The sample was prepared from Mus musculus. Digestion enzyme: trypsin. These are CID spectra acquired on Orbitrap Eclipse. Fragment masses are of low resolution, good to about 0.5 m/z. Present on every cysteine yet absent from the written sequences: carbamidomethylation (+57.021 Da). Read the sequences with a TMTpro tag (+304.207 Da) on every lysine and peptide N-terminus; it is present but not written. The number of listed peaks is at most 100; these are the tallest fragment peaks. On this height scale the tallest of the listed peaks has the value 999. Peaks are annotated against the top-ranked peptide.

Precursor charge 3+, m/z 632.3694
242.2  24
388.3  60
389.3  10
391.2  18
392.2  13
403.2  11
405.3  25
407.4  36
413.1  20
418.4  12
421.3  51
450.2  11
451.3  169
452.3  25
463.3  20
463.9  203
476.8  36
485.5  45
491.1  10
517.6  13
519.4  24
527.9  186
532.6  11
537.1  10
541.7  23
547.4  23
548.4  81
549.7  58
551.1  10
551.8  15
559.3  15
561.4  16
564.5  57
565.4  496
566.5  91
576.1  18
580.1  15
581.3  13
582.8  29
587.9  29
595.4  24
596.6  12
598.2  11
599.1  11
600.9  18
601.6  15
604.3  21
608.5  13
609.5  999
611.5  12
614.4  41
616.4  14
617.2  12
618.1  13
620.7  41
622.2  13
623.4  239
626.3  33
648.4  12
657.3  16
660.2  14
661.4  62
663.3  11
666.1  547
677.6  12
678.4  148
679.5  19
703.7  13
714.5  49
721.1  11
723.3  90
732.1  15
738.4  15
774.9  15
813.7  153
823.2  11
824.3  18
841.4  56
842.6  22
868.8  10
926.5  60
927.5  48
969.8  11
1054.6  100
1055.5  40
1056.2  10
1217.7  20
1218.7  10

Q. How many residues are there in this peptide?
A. 10 residues long.

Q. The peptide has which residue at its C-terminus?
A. K = lysine.

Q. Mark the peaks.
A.
- y1 +K, 451.3
- y2 +N, 565.4
- y3 +L, 678.4
- y4 +Y, 841.4
- y4^2, 421.3
- y5^2 +Q, 485.5
- y6^2 +L, 541.7
- b1 +F, 452.3
- b3 +DF, 714.5
- b5 +VL, 926.5
- b5^2, 463.9
- b6 +Q, 1054.6
- b6^2, 527.9
- b7^2 +Y, 609.5
- b8^2 +L, 666.1
- b9^2 +N, 723.3
- y2-H2O, 547.4
- y2-NH3, 548.4
- y3-NH3, 661.4
- y2+i, 566.5
- y3+i, 679.5
- b6+i, 1055.5

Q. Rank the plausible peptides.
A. FDFVLQYLNK (confident, 99%)